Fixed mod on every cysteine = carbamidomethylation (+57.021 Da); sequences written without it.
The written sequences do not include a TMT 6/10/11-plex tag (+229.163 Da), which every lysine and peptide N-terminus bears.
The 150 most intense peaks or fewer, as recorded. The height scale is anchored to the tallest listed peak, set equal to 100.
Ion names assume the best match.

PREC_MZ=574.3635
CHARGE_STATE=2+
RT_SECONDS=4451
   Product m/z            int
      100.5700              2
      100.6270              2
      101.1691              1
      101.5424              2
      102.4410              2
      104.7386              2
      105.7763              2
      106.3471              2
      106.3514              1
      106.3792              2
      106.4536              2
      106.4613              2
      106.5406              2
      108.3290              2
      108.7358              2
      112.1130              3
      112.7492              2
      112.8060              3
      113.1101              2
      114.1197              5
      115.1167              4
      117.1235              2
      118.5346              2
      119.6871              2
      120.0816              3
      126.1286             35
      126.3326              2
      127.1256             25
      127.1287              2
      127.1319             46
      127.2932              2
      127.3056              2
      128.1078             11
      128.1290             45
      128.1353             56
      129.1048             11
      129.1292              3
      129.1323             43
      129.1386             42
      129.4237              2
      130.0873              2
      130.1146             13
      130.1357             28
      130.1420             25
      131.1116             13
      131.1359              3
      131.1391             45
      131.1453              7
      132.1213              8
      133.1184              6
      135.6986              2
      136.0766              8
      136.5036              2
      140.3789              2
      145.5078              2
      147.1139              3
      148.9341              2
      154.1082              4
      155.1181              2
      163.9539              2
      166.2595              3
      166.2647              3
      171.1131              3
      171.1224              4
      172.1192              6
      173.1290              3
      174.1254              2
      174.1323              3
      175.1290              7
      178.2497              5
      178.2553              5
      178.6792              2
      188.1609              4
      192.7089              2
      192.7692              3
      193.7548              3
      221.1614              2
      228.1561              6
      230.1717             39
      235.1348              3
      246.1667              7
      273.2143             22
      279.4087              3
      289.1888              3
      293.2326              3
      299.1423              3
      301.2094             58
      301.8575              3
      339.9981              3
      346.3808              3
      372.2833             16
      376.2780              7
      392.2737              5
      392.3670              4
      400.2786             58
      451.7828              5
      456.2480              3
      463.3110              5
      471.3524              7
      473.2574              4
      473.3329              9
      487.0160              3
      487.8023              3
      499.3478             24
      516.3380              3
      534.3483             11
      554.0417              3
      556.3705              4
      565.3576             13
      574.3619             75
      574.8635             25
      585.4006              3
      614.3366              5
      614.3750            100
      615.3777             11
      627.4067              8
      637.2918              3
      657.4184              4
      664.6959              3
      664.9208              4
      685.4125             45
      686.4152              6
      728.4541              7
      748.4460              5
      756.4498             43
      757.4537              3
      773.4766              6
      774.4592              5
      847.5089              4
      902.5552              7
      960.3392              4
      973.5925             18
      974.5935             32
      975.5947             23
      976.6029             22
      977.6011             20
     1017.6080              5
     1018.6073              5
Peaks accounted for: 376.2780 y1 +K, 463.3110 y2 +S, 534.3483 y3 +A, 748.4460 y5 +VD, 400.2786 b2 +LG, 499.3478 b3 +V, 614.3750 b4 +D, 685.4125 b5 +A, 516.3380 y3-H2O, 372.2833 a2, 471.3524 a3, 657.4184 a5, 565.3576 p-H2O++, 574.3619 p++, 230.1717 whole tag, 126.1286 tag reporter, 127.1256 tag reporter, 127.1287 tag reporter, 127.1319 tag reporter, 128.1290 tag reporter, 128.1353 tag reporter, 129.1292 tag reporter, 129.1323 tag reporter, 129.1386 tag reporter, 130.1357 tag reporter, 130.1420 tag reporter, 131.1359 tag reporter, 131.1391 tag reporter, 131.1453 tag reporter, 574.8635 p++ M+1, 615.3777 b4 M+1, 686.4152 b5 M+1
Best hit: LGVDASK (confidence 0.80) or another sequence or form (confidence 0.20)

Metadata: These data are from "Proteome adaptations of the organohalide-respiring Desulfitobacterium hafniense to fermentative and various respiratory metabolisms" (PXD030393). The specimen is from Desulfitobacterium hafniense DCB-2. Experimental condition: strain: DCB-2; material: cells; extract: OFF-Gel peptide fraction; fraction: 03. Proteolytic enzyme: trypsin. Setup: Orbitrap Fusion Lumos, HCD.